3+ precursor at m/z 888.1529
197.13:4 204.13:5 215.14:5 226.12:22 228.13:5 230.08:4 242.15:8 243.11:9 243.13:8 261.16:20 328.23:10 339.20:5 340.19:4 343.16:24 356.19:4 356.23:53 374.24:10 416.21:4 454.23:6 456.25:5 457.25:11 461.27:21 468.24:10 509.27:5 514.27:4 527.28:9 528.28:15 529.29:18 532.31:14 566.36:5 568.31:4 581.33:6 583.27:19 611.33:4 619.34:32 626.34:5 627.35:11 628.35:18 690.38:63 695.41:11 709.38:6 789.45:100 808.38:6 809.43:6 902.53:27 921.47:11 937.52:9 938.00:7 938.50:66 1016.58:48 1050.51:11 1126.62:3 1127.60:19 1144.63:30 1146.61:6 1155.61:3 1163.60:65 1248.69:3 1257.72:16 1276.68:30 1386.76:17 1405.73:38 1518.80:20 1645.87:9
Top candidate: KGGIPLENEPQIEIQNIVASASLGGK - 99%
Calculated monoisotopic mass: 2661.4337 Da
Mass error: +1.2 ppm
Bonds covered: 18 of 25
Protein's organism: Nitrososphaera viennensis
Precursor neutral mass: 2661.437 Da
Order taken from the database: K1-I4, P5-L6, N8-E9, P10-Q11, G25-K26
Assignments:
- y9, 789.45
- b9, 938.50
- b11, 1163.60
- y8, 690.38
- b4, 356.23
- y11, 1016.58
- b13, 1405.73
- y7, 619.34
- y12, 1144.63
- b12, 1276.68
- y10, 902.53
- b3-NH3, 226.12
- y5, 461.27
- y3, 261.16
- b14, 1518.80
- int. PLENE, 583.27
- y12-NH3, 1127.60
- y14, 1386.76
- y13, 1257.72
- y6, 532.31
- b9-NH3, 921.47
- b7, 695.41
- int. EPQI, 468.24
- a4, 328.23
- y4, 374.24
- b17 2+, 937.52
- int. QN, 243.11
- int. QI, 242.15
- int. LE, 243.13
- int. PLEN, 454.23
- int. PQIEI, 581.33
- b4-NH3, 339.20
- int. NI, 228.13
- b10-H2O 2+, 509.27
- int. LE-CO, 215.14
- b6, 566.36
- y2, 204.13
- int. PLE, 340.19
- int. IQN, 356.19
- a12, 1248.69
- y12-H2O, 1126.62

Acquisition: Species: Nitrososphaera viennensis EN76. Recorded for this sample: strain: EN76; material: cells; treatment: copper limitation (TETA chelator); time: 13 days; extract: TRIzol protein extract. The proteins were cleaved with trypsin. What were the spectra measured on? Q Exactive Plus. Note that fragments of known charge are reported as if singly charged.